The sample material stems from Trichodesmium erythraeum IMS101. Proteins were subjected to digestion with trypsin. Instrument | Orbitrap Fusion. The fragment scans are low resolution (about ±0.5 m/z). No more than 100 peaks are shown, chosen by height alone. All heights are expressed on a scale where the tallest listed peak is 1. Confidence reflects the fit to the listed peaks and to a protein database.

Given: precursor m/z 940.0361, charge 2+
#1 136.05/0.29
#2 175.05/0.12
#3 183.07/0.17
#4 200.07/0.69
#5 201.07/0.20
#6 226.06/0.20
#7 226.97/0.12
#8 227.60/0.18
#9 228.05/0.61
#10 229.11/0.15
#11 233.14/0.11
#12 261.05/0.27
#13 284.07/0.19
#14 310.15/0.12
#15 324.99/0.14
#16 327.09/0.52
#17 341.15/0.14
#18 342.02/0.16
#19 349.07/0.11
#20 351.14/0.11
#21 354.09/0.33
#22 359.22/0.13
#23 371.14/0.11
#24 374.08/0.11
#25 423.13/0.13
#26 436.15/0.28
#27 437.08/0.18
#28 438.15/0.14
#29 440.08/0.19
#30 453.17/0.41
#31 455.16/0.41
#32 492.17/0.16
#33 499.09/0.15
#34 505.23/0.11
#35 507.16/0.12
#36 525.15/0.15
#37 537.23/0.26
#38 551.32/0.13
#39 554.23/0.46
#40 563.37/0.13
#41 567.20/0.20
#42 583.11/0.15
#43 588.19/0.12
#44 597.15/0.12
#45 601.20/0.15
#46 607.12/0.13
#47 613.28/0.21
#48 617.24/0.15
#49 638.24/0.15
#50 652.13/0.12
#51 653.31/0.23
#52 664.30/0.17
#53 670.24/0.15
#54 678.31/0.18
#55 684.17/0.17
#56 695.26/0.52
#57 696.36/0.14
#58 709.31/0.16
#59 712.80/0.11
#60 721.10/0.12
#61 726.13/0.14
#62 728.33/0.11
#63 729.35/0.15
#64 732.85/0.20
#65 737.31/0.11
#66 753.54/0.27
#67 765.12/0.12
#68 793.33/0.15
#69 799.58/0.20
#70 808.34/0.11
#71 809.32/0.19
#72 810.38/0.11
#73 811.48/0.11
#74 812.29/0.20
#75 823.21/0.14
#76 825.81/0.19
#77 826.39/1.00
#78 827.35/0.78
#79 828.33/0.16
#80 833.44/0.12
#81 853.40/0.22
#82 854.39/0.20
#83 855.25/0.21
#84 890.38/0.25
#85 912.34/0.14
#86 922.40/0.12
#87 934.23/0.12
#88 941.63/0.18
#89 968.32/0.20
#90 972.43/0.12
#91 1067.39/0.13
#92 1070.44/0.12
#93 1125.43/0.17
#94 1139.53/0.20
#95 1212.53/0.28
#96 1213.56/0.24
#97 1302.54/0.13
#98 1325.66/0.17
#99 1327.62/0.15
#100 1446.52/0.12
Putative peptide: NIVQVLSGEIPQGAVNKL
Confidence in the match: 0.99
Modifications: none | Elemental formula: C83H143N23O26 | Calculated mass: 1878.0575 Da | Backbone bonds with an ion: 10 of 17 | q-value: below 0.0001 | Source protein: D-isomer specific 2-hydroxyacid dehydrogenase, NAD-binding (Tery_0368, Q119I7) | Protein positions: 314-331 | Species: Trichodesmium erythraeum | Observed mass: 1878.058 Da | Order taken from the database: N1-I2, G8-I10, G13-V15, N16-L18
Fragment ions: 200.07 a2, 228.05 b2, 310.15 b3-17, 327.09 b3, 374.08 y3, 455.16 b4, 537.23 b5-17, 554.23 b5, 563.37 y11(2+), 601.20 y6, 712.80 y14(2+), 729.35 y7, 737.31 b7-17, 793.33 b8-18, 808.34 y8-18, 809.32 y8-17, 810.38 y8-17 iso1, 826.39 y8, 922.40 b9-18, 1125.43 y11, 1212.53 y12, 1213.56 y12 iso1, 1325.66 y13